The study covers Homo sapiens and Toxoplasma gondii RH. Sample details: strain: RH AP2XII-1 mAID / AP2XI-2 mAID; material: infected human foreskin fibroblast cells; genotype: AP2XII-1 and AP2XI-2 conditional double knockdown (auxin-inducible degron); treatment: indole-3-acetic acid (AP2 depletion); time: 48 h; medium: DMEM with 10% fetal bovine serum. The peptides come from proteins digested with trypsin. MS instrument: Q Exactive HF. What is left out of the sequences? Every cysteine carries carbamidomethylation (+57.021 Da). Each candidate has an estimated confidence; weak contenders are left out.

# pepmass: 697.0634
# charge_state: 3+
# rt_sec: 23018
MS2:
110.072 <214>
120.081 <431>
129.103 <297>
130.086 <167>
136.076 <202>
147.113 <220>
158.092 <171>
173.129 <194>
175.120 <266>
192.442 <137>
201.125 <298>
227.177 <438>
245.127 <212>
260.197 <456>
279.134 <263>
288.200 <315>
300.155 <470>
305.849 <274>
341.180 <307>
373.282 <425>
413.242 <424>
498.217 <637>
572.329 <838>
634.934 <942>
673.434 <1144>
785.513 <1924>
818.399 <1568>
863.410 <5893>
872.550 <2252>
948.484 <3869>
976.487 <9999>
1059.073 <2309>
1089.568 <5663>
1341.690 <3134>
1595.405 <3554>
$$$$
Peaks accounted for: 147.113 (y1); 260.197 (y2); 373.282 (y3); 785.513 (y7); 872.550 (y8); 863.410 (b7); 976.487 (b8); 1089.568 (b9); 129.103 (y1-H2O); 130.086 (y1-NH3); 173.129 (internal-SL-CO); 201.125 (internal-SL); 227.177 (internal-LL); 245.127 (internal-PF); 300.155 (internal-LAD); 413.242 (internal-LADL); 120.081 (immonium F)
Proposed peptide: GEFREPFLLQSLADLLIK
How sure: 90%
Elemental formula: C98H157N23O27 | Calculated mass: 2088.1619 Da | Share of listed intensity explained: 60% | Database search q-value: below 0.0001 | Protein: poly(ADP-ribose) glycohydrolase (BN1205_071960, V4ZDB7) | Location: 1013-1030